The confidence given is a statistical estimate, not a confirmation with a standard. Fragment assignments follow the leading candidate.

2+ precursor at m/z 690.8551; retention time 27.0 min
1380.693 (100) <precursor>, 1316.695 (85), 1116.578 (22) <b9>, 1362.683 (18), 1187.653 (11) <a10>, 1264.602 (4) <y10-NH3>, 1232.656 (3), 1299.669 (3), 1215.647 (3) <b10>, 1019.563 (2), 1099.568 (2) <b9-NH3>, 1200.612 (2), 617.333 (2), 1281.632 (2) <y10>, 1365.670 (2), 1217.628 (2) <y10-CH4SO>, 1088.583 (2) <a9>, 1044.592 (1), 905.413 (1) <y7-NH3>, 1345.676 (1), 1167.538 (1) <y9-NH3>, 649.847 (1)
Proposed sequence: VPYVTRERDVM(+15.99) (confidence 90%)
PTMs: oxidation on M11; Chemical formula: C59H97N17O19S; Share of listed intensity explained: 55%; Cleavages seen: 3 of 10; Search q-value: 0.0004; Neutral mass: 1379.696 Da

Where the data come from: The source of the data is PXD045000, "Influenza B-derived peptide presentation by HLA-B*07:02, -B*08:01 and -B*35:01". Material from Homo sapiens was analysed. Conditions of this sample: strain: C1R.B*35:01; material: B-lymphoblastoid cells; genotype: transfected with HLA-B*35:01; treatment: uninfected; extract: HLA class I peptides immunopurified with W6/32 antibody; fraction: pool 5. Keep in mind that nobody digested this sample with a protease before measuring it. The instrument in this experiment was Q Exactive.